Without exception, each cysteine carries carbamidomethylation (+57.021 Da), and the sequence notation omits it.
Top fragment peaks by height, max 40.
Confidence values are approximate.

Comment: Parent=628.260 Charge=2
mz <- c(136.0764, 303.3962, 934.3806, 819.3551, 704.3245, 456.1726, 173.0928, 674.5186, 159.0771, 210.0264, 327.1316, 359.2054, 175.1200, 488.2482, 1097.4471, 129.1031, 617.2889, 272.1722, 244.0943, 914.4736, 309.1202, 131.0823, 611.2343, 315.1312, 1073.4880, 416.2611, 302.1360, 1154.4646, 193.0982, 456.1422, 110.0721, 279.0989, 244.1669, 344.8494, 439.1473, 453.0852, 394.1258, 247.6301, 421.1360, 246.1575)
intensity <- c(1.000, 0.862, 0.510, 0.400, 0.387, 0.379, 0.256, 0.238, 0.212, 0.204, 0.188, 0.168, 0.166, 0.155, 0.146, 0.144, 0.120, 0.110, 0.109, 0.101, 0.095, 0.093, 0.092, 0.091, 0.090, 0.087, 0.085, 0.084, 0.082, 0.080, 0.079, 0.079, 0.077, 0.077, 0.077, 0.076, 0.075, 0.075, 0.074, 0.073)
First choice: TGYDDSEESPR
How sure: firm
Other contenders: none found
Modified residues: none
Monoisotopic mass: 1254.5000 Da
Explained intensity: 49%
Backbone bonds with an ion: 10 of 10
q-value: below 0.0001
Observed mass: 1254.505 Da
Residues the ladder does not order: none
Fragment ions: imm(Y) (136.0764); y8+ (934.3806); y7+ (819.3551); y6+ (704.3245); b2+ (159.0771); y3+ (359.2054); y1+ (175.1200); y4+ (488.2482); y9+ (1097.4471); y5+ (617.2889); y2+ (272.1722); a2+ (131.0823); y10+ (1154.4646); int. YD (279.0989); int. YDD (394.1258)

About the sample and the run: Sample origin: Drosophila melanogaster. Enzyme: trypsin. Acquired with HCD fragmentation.